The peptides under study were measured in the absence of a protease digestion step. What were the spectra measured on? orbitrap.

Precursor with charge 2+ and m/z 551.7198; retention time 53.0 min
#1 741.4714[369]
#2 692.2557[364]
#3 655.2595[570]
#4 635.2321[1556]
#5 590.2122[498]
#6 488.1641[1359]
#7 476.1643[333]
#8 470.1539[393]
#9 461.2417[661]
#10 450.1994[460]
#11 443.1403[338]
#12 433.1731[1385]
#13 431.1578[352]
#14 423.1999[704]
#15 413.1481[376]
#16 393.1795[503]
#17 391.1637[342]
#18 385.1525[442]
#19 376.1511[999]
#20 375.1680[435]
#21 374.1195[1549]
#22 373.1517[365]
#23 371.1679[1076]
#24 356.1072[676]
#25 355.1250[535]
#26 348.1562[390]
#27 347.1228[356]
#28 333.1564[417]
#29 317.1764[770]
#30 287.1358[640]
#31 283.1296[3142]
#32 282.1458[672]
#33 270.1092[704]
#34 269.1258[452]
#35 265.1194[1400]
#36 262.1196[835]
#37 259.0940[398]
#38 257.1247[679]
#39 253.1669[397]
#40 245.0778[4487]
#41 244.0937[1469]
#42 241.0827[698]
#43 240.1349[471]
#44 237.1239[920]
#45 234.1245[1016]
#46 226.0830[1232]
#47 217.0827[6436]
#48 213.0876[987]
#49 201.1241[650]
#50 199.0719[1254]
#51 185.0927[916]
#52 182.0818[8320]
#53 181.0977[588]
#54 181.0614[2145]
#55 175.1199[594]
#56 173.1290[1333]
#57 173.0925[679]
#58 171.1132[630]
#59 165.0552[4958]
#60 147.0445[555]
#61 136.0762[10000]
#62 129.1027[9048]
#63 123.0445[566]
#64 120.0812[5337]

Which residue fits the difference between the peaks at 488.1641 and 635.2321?
Peak-to-peak difference 147.0680; matches phenylalanine (F), residue mass 147.0684.

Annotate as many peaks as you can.
- imm. F, 120.0812
- imm. Y, 136.0762
- y1, 182.0818
- a2, 217.0827
- internal EN-H2O, 226.0830
- internal NF-CO, 234.1245
- internal EE-H2O, 241.0827
- internal EN, 244.0937
- b2, 245.0778
- internal EE, 259.0940
- internal NF, 262.1196
- y2-H2O, 265.1194
- internal GQT-H2O, 269.1258
- y2, 283.1296
- internal GQT, 287.1358
- internal FGQ, 333.1564
- b3-H2O, 356.1072
- internal ENF-H2O, 373.1517
- b3, 374.1195
- internal ENF, 391.1637
- y3-H2O, 393.1795
- y4-H2O, 450.1994
- b4-H2O, 470.1539
- b4, 488.1641
- b5, 635.2321
- b6, 692.2557

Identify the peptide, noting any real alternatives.
DEENFGQTY
Assignment confidence: confident

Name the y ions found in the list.
y1 and y2.

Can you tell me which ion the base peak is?
m/z 136.0762 represents imm. Y, namely the immonium ion of tyrosine.